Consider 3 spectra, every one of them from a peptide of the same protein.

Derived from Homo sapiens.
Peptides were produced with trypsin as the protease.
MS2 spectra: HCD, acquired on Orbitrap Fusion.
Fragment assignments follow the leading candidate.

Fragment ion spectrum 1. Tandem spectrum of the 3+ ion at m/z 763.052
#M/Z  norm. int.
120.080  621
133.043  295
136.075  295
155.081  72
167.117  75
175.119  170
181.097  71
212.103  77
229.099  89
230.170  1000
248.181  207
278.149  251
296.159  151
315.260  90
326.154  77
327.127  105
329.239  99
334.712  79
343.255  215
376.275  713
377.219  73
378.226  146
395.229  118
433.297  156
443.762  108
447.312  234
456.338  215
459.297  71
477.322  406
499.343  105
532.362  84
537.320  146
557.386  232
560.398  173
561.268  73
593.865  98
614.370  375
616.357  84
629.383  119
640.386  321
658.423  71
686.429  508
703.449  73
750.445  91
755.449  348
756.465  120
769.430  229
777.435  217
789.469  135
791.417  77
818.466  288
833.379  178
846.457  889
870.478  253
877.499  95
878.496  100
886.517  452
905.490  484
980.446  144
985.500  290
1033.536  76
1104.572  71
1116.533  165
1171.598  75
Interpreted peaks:
y1 +K[TMT6plex]: 376.275
y2 +T: 477.322
y3 +Y: 640.386
y4 +E: 769.430
y5 +T: 870.478
y6 +D: 985.500
y7 +M: 1116.533
b1 +[TMT6plex]-L: 343.255
b2 +L: 456.338
b3 +T: 557.386
b4 +E: 686.429
b5 +C[Carbamidomethyl]: 846.457
b8 +PPM: 1171.598
a1: 315.260
a5: 818.466
int(PPM): 326.154
imm C(cam): 133.043
imm Y: 136.075
whole tag: 230.170
Suggested sequence: [TMT6plex]-LLTEC[Carbamidomethyl]PPMMDTEYTK[TMT6plex]
Assignment confidence: very high
Other candidates: none found

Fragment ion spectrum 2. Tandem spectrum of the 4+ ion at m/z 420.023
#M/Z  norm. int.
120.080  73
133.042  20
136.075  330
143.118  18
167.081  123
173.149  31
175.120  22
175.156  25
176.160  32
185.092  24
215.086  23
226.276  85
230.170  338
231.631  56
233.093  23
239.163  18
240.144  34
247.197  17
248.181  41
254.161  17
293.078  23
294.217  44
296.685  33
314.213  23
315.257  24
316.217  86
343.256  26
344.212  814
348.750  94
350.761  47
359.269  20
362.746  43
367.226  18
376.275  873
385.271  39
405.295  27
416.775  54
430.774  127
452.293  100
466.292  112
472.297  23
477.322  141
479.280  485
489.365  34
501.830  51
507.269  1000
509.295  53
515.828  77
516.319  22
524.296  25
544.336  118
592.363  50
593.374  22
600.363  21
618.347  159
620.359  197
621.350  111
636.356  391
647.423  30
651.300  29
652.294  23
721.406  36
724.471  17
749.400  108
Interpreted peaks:
y1 +K[TMT6plex]: 376.275
y2 +T: 477.322
y2++: 239.163
y4 +GI: 647.423
b1++ +[TMT6plex]-K[TMT6plex]: 294.217
b2++ +I: 350.761
b3++ +C[Carbamidomethyl]: 430.774
b4++ +A: 466.292
b5++ +V: 515.828
b6++ +G: 544.336
b7-NH3++: 592.363
imm C(cam): 133.042
whole tag: 230.170
Suggested sequence: [TMT6plex]-K[TMT6plex]IC[Carbamidomethyl]AVGITK[TMT6plex]
Assignment confidence: very high
Other candidates: none found

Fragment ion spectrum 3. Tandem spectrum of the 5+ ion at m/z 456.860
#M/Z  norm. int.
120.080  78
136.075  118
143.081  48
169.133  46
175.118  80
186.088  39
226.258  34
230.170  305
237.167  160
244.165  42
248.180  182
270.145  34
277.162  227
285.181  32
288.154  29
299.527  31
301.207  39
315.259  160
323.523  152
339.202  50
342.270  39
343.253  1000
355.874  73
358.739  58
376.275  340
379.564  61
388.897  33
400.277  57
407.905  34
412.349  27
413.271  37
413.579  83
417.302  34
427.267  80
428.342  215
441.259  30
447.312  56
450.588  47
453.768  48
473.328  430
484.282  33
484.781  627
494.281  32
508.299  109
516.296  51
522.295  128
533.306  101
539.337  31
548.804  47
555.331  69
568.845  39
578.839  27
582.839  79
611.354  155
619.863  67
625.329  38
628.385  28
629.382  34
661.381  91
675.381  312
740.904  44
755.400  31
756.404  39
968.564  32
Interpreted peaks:
y1 +K[TMT6plex]: 376.275
y2 +P: 473.328
y2++: 237.167
b2++ +[TMT6plex]-K[TMT6plex]E: 358.739
b3++ +H: 427.267
b3+++: 285.181
b4 +D: 968.564
b4++: 484.781
b4+++: 323.523
b5++ +P: 533.306
b5+++: 355.874
b6++ +V: 582.839
b6+++: 388.897
b7++ +G: 611.354
b7+++: 407.905
b8++ +Q: 675.381
b8+++: 450.588
b9++ +M: 740.904
int(GQ): 186.088
whole tag: 230.170
Suggested sequence: [TMT6plex]-K[TMT6plex]EHDPVGQMVNNPK[TMT6plex]
Assignment confidence: very high
Other candidates: none found

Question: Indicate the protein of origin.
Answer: Exportin-2 (CSE1L, P55060).

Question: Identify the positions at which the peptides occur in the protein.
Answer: KICAVGITK (840-848), LLTECPPMMDTEYTK (849-863), KEHDPVGQMVNNPK (912-925).

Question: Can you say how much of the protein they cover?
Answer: In residues: 38 of 971, or 4%.